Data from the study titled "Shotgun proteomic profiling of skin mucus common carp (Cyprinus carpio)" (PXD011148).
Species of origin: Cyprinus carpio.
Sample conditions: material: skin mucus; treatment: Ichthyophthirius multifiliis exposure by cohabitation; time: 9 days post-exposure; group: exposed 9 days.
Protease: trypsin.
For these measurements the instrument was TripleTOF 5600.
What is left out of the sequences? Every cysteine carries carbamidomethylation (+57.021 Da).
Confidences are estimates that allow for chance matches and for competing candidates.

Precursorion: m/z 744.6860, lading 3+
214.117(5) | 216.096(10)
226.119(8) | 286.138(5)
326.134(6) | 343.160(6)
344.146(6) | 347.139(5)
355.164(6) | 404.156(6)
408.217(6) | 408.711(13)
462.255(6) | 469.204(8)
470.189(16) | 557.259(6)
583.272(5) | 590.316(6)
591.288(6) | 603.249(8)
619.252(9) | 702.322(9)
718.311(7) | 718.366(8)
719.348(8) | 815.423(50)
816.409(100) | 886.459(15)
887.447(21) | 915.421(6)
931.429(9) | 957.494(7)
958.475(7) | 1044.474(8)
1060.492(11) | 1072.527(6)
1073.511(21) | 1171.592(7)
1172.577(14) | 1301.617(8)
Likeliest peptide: SQMSGQVNVEVDAAPQEDLSK 0.99
Modifications: none
Precursor mass error: -0.6 ppm
Intensity explained: 69%
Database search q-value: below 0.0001
What each peak is:
mz,ion
214.12,internal VN
216.10,b2
226.12,internal PQ
286.14,internal VDA
326.13,internal EVD-H2O
343.16,internal NVE
344.15,internal EVD
347.14,b3
404.16,internal QMSG
408.71,y7++
462.26,y4
470.19,internal PQED
583.27,internal PQEDL
591.29,y5
619.25,b6
702.32,y6-NH3
718.31,b7
719.35,y6
816.41,y7
887.45,y8
931.43,b9
958.48,y9
1060.49,b10
1073.51,y10
1172.58,y11
1301.62,y12